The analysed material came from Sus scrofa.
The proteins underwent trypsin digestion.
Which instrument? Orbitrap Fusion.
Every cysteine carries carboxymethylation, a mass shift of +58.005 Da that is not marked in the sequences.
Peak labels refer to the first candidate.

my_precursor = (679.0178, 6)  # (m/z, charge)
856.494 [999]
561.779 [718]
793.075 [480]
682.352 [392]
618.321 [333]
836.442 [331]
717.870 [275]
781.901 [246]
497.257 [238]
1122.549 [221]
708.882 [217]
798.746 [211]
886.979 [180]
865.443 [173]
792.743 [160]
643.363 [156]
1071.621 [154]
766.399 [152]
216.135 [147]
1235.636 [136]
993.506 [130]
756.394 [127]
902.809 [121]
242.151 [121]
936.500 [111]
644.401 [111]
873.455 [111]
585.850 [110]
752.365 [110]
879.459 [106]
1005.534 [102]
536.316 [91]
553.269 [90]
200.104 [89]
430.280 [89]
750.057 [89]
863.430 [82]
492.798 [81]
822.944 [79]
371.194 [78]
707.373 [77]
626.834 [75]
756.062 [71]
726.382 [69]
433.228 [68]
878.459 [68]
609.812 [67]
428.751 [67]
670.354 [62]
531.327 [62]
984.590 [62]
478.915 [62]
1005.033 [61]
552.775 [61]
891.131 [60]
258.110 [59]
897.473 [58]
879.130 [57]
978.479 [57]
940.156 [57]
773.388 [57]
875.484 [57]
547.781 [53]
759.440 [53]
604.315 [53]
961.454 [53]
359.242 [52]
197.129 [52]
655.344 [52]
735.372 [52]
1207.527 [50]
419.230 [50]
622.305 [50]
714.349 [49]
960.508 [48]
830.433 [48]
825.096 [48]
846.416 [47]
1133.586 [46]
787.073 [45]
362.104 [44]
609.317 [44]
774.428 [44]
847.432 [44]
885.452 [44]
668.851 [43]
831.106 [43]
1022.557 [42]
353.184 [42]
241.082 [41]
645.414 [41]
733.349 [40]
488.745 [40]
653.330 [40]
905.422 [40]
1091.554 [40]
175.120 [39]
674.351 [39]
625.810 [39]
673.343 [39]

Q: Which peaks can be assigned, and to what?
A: y1 (175.120) | int. QA (200.104) | int. SK (216.135) | int. IQ (242.151) | int. QE (258.110) | int. EIQ-H2O (353.184) | y3 (359.242) | int. DMD (362.104) | int. EIQ (371.194) | y8++ (428.751) | y4 (430.280) | b7++ (433.228) | b12+++ (478.915) | b8-NH3++ (488.745) | y9++ (492.798) | b8++ (497.257) | y5 (531.327) | y10++ (536.316) | b9-H2O++ (552.775) | b9-NH3++ (553.269) | b9++ (561.779) | y11++ (585.850) | b10-H2O++ (609.317) | b10-NH3++ (609.812) | b10++ (618.321) | y12++ (643.363) | y18+++ (670.354) | b11-H2O++ (673.343) | b11++ (682.352) | y13++ (708.882) | b12++ (717.870) | b6 (752.365) | y20+++ (756.062) | y20+++ 13C (756.394) | y7 (759.440) | y14++ (766.399) | b13-NH3++ (773.388) | b13++ (781.901) | y21+++ (798.746) | y15++ (822.944) | y22+++ (836.442) | b7-H2O (847.432) | y8 (856.494) | b7 (865.443) | y16-NH3++ (878.459) | y23+++ (879.130) | y23+++ 13C (879.459) | y24+++ (902.809) | y17++ (936.500) | y9 (984.590) | b8 (993.506) | y18++ (1005.033) | y18++ 13C (1005.534) | y10 (1071.621) | b9 (1122.549) | y20++ (1133.586) | b10 (1235.636)

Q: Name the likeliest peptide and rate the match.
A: KLHDEEIQELQAQIQEQHVQIDMDVSKPDLTAALR, 99%

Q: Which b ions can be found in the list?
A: b6, b7, b8, b9, b10, b11, b12 and b13.

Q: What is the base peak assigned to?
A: That peak, m/z 856.494, is y8: the last 8 residues (PDLTAALR), charge 1+.